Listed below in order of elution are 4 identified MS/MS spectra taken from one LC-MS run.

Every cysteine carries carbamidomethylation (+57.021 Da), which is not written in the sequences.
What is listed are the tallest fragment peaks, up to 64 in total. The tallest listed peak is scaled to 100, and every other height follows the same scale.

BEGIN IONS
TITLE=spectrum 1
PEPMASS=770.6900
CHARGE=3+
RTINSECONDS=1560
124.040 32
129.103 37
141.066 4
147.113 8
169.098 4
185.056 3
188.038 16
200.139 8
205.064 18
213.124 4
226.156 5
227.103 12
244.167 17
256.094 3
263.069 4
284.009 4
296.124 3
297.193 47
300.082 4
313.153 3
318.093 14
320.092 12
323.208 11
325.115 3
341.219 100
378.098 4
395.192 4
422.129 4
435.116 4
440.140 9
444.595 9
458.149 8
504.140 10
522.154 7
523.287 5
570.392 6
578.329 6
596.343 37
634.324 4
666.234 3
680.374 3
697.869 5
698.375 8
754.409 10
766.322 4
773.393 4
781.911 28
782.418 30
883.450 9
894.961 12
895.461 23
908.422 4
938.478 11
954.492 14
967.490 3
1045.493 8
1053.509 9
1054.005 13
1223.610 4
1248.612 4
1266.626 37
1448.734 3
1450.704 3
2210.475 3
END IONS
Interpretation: GM[+15.9949]DDSPEPAKPSQAEGTPGTPPK
Reliability: confident, 99%
Assigned peaks:
- y1, 147.11
- y2, 244.17
- y3, 341.22
- y6, 596.34
- y8, 754.41
- y9, 883.45
- y10, 954.49
- y13, 1266.63
- y14^2+, 697.87
- y16^2+, 781.91
- y18^2+, 894.96
- y19^2+, 938.48
- y21^2+, 1053.51
- b2, 205.06
- b3, 320.09
- b4, 435.12
- b5, 522.15
- y1-18, 129.10
- y2-18, 226.16
- y3-18, 323.21
- y4-17^2+, 213.12
- y6-18, 578.33
- y13-18, 1248.61
- y15-17, 1448.73
- y16-17^2+, 773.39
- b2-64, 141.07
- b3-64, 256.09
- b5-18, 504.14
- int(PA), 169.10
- int(AK), 200.14
- int(PE), 227.10
- int(M[+15.9949]D), 263.07
- int(PAK), 297.19
- int(DDS-18), 300.08
- int(PSQ), 313.15
- int(DDS), 318.09
- int(M[+15.9949]DD), 378.10
- int(PEPA), 395.19
- int(PEPAK), 523.29
- y16^2+ iso1, 782.42
- y18^2+ iso1, 895.46
- y21^2+ iso1, 1054.01

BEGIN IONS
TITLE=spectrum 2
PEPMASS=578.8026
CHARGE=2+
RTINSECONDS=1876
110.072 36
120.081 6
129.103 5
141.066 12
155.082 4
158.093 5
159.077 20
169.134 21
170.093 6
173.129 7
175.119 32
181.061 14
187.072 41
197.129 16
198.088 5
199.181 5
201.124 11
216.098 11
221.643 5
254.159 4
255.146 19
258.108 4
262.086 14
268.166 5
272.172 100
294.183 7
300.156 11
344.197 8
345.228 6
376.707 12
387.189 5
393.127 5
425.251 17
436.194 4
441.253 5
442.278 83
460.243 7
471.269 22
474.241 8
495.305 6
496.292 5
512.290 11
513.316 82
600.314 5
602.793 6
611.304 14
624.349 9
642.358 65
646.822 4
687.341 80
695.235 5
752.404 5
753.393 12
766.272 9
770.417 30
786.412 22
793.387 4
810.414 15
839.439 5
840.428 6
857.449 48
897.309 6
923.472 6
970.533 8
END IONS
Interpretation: GELSQEAPGLR
Reliability: confident, 99%
Assigned peaks:
- y1, 175.12
- y3, 345.23
- y4, 442.28
- y5, 513.32
- y6, 642.36
- y7, 770.42
- y8, 857.45
- y9, 970.53
- b2, 187.07
- b3, 300.16
- b4, 387.19
- y1-17, 158.09
- y4-17, 425.25
- y5-17, 496.29
- y6-18, 624.35
- y7-18, 752.40
- y7-17, 753.39
- y7-18^2+, 376.71
- y8-18, 839.44
- y8-17, 840.43
- a2, 159.08
- int(PG), 155.08
- int(LS-28), 173.13
- int(SQ-18), 198.09
- int(LS), 201.12
- int(SQ), 216.10
- int(QE), 258.11
- int(PGL), 268.17

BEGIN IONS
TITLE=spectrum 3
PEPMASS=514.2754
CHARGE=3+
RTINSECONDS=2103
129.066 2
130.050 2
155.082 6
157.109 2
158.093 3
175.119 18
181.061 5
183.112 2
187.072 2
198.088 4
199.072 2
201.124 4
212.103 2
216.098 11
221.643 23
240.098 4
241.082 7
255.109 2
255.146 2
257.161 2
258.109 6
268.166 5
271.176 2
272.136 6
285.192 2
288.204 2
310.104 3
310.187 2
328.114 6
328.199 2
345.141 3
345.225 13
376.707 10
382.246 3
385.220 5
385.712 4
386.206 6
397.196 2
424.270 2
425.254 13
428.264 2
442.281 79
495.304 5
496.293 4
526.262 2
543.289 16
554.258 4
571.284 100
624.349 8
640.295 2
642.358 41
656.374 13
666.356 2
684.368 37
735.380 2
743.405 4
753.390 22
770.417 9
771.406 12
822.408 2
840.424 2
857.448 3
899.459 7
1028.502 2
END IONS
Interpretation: RDLGELSQEAPGLR
Reliability: confident, 99%
Assigned peaks:
- y1, 175.12
- y2, 288.20
- y3, 345.23
- y4, 442.28
- y4^2+, 221.64
- y5^2+, 257.16
- y6, 642.36
- y7, 770.42
- y7^2+, 385.71
- y8, 857.45
- b2, 272.14
- b3, 385.22
- b5, 571.28
- b6, 684.37
- b7, 771.41
- b7^2+, 386.21
- b8, 899.46
- b9, 1028.50
- y1-18, 157.11
- y1-17, 158.09
- y2-17, 271.18
- y3-17, 328.20
- y4-18, 424.27
- y4-17, 425.25
- y5-17, 496.29
- y6-18, 624.35
- y7-18^2+, 376.71
- y8-17, 840.42
- b2-17, 255.11
- b5-17, 554.26
- b6-18, 666.36
- b7-18, 753.39
- a5, 543.29
- a6, 656.37
- a7, 743.41
- int(PG), 155.08
- int(LS-18), 183.11
- int(GE), 187.07
- int(SQ-18), 198.09
- int(LS), 201.12
- int(SQ), 216.10
- int(QE-18), 240.10
- int(QE), 258.11
- int(PGL), 268.17
- int(SQE), 345.14

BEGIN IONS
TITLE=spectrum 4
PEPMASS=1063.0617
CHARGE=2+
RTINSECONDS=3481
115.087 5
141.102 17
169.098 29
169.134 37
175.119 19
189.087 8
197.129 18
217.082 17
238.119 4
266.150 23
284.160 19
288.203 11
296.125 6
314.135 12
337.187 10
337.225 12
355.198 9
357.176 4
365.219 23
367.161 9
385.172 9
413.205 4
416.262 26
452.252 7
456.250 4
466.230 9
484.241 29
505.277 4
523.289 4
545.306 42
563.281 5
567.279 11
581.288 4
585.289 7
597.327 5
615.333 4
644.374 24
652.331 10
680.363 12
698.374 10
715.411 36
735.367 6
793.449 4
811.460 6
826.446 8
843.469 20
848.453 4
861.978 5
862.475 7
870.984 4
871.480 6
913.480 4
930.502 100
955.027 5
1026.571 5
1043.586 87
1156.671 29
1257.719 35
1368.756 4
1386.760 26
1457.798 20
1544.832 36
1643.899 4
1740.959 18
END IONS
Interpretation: SEPAPVSAETLLSQAVEQLR
Reliability: confident, 99%
Assigned peaks:
- y1, 175.12
- y2, 288.20
- y3, 416.26
- y4, 545.31
- y5, 644.37
- y6, 715.41
- y7, 843.47
- y8, 930.50
- y9, 1043.59
- y10, 1156.67
- y11, 1257.72
- y12, 1386.76
- y13, 1457.80
- y14, 1544.83
- y15, 1643.90
- y16, 1740.96
- y16^2+, 870.98
- y18^2+, 955.03
- b2, 217.08
- b3, 314.14
- b4, 385.17
- b6, 581.29
- y7-17, 826.45
- y8-17, 913.48
- y12-18, 1368.76
- y16-18^2+, 861.98
- b3-18, 296.13
- b4-18, 367.16
- b6-18, 563.28
- a2, 189.09
- a4, 357.18
- int(PA-28), 141.10
- int(PA), 169.10
- int(PV-28), 169.13
- int(PV), 197.13
- int(PAP), 266.15
- int(PVS), 284.16
- int(APVS), 355.20
- int(PAPV), 365.22
- int(PAPVS), 452.25
- int(PVSAE), 484.24
- int(PAPVSA), 523.29
- int(PVSAET), 585.29
- y16-18^2+ iso1, 862.48
- y16^2+ iso1, 871.48

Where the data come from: The biological source of the sample is Homo sapiens. Fragmented by HCD.